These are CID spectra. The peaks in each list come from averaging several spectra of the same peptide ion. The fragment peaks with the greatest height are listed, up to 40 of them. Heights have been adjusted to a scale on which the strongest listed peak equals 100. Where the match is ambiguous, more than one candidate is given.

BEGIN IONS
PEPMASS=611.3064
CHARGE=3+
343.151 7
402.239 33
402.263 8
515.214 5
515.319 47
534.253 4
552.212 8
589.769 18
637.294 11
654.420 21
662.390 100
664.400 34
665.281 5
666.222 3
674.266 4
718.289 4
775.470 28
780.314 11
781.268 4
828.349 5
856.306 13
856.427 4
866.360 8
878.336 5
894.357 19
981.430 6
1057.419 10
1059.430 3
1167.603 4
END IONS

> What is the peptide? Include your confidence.
MASDFLDNYIFLAVGR
Confidence: secure, 99%
Could also be: none

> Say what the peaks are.
402.239 y4; 515.319 y5 +L; 662.390 y6 +F; 775.470 y7 +I; 1167.603 y10 +DNY; 552.212 b5; 665.281 b6 +L; 780.314 b7 +D; 894.357 b8 +N; 1057.419 b9 +Y; 637.294 a6; 866.360 a8; 343.151 internal-LDN

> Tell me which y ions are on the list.
y4, y5, y6, y7 and y10.

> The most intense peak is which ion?
The signal at m/z 662.390 corresponds to y6, namely the last 6 residues (FLAVGR), charge 1+.

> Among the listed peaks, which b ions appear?
b5, b6, b7, b8 and b9.

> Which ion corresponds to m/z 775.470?
Peak m/z 775.470 -> y7: the last 7 residues (IFLAVGR), charge 1+.